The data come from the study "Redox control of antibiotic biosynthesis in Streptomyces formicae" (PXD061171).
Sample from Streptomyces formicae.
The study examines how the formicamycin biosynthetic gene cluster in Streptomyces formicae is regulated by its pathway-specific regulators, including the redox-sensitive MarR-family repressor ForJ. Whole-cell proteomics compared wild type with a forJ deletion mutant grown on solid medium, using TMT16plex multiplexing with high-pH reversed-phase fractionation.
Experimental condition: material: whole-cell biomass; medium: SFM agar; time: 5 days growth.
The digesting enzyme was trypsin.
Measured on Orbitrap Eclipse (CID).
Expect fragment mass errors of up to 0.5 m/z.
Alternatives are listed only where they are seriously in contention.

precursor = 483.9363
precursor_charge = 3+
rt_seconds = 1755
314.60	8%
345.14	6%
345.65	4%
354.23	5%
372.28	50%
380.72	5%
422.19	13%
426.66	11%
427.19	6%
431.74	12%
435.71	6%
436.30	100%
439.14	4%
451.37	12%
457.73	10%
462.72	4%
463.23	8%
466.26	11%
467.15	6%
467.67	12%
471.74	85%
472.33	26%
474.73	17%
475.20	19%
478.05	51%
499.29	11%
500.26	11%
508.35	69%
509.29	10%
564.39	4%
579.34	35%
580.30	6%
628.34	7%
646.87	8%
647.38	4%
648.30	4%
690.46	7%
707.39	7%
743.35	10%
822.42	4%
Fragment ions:
- 314.60: b_3 2+
- 354.23: y_4 2+
- 372.28: b_4 2+
- 427.19: b_5-H2O 2+
- 436.30: b_5 2+
- 451.37: y_1
- 462.72: b_6-H2O 2+
- 471.74: b_6 2+
- 478.05: prec-H2O 3+
- 499.29: b_2
- 500.26: b_7 2+
- 508.35: y_2
- 509.29: y_2 M+1
- 579.34: y_3
- 580.30: y_3 M+1
- 628.34: b_3
- 707.39: y_4
- 743.35: b_4
- 822.42: y_5
Suggested sequence: (+304.21)-GHEDQAGK(+304.21) [confident, 99%]
PTMs: a TMTpro tag on the N-terminus and a TMTpro tag on K8; Elemental formula: C49[13C]14H102N14[15N]4O20; Theoretical neutral mass: 1448.7869 Da; Bonds covered: 6 of 7; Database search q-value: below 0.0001; Source protein: Kanamycin biosynthetic protein (KY5_6793, A0A291QJB8); Protein's organism: Streptomyces formicae; Measured neutral mass: 1448.787 Da; Order taken from the database: G1-H2